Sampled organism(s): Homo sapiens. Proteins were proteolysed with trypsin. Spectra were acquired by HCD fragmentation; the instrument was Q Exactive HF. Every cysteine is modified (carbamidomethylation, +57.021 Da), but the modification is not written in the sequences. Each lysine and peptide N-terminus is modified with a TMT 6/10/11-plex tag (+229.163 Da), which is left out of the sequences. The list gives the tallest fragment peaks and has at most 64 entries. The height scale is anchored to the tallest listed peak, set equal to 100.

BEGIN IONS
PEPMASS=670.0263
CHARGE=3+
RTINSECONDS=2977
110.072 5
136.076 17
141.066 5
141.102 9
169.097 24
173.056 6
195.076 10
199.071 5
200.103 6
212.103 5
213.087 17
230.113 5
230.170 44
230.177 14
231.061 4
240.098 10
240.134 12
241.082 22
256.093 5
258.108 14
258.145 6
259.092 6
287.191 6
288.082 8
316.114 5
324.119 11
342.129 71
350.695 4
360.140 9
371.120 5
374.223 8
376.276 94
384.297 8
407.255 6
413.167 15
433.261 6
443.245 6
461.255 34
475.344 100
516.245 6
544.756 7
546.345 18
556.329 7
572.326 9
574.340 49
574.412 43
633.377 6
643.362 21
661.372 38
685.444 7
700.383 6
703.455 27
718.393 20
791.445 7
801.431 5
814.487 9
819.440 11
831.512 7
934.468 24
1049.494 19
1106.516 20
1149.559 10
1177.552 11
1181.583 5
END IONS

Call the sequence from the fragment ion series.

The precursor ion at m/z 670.0263 carries charge 3+, so its neutral mass is 2007.057 Da.

The y series is read from the C-terminus and starts from water plus a proton (19.018):
y1 376.276: +357.258 = K(+229.16)
y2 475.344: +99.068 = V
y3 574.412: +99.068 = V
y4 703.455: +129.043 = E
y5 831.512: +128.057 = Q
Last y -> MH+ (whole peptide): 1176.55 = an unresolved gap

With a proton (1.007) as the starting point, the b ladder from the N-terminus reads:
b1 287.191: +286.184 = G with the terminal +229.16
b2 374.223: +87.032 = S
b3 461.255: +87.032 = S
b4 574.340: +113.085 = L/I
b5 661.372: +87.032 = S
b6 718.393: +57.021 = G
b7 819.440: +101.047 = T
b8 934.468: +115.028 = D
b9 1049.494: +115.026 = D
b10 1106.516: +57.022 = G
b11 1177.552: +71.036 = A

The assignment is GSSLSGTDDGAQEVVK, and calculation gives its mass as 2007.053 Da. The steps do not tell L from I, so the letters chosen there are not shown by the ladders.

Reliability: 99%
Peak assignments: 173.056 [internal DG] | 200.103 [internal AQ] | 230.113 [internal QE-CO] | 230.170 [tag ion] | 231.061 [internal DD] | 240.098 [internal QE-H2O] | 240.134 [internal LSG-H2O] | 258.108 [internal QE] | 258.145 [internal LSG] | 287.191 [b1] | 288.082 [internal DDG] | 374.223 [b2] | 376.276 [y1] | 407.255 [y5-H2O²⁺] | 433.261 [a3] | 443.245 [b3-H2O] | 461.255 [b3] | 475.344 [y2] | 546.345 [a4] | 556.329 [b4-H2O] | 574.340 [b4] | 574.412 [y3] | 633.377 [a5] | 643.362 [b5-H2O] | 661.372 [b5] | 685.444 [y4-H2O] | 700.383 [b6-H2O] | 703.455 [y4] | 718.393 [b6] | 791.445 [a7] | 801.431 [b7-H2O] | 814.487 [y5-NH3] | 819.440 [b7] | 831.512 [y5] | 934.468 [b8] | 1049.494 [b9] | 1106.516 [b10] | 1149.559 [a11] | 1177.552 [b11]